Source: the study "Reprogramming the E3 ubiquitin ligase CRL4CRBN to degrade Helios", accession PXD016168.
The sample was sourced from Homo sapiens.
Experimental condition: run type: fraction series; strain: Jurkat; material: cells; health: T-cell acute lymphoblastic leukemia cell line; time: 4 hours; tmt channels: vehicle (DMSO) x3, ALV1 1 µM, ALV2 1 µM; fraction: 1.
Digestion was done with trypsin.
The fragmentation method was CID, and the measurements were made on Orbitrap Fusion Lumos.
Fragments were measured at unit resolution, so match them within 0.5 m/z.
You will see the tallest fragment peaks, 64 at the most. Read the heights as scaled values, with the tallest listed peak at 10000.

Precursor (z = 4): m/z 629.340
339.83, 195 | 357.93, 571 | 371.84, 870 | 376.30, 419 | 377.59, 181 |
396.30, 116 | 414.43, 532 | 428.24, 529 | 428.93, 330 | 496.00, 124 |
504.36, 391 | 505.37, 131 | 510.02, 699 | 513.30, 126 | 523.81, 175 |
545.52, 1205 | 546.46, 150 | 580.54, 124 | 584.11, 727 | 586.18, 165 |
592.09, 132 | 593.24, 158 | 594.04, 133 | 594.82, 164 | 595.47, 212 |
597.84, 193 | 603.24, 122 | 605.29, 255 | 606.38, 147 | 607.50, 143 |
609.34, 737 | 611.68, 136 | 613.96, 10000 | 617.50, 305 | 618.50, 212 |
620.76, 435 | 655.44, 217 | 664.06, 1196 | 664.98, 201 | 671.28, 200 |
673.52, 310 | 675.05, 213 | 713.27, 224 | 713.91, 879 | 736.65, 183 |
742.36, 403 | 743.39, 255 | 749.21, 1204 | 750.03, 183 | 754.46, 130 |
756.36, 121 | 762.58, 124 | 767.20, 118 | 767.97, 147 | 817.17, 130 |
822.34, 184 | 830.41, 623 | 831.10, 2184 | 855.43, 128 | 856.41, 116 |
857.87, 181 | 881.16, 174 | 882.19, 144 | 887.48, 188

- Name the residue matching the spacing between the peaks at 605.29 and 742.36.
  That is a gap of 137.07, so it matches histidine (H) (residue mass 137.06).

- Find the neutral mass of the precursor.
  Take the m/z, subtract 1.00728, multiply what remains by 4, and you get 2513.331 Da.

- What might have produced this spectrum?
  1. [+229.1629]-LM[+15.9949]DHIYAVC[+57.0215]GQVQHLQK[+229.1629] (prob. 99%)

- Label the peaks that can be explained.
  y1	376.30
y2	504.36
y3	617.50
y9++	664.06
y11++	749.21
y12++	830.41
b3	605.29
b4	742.36
b4++	371.84
b5++	428.24
b7++	545.52
y2 isotope	505.37

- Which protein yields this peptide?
  Conserved oligomeric Golgi complex subunit 5 (COG5, Q9UP83), residues 337 to 353.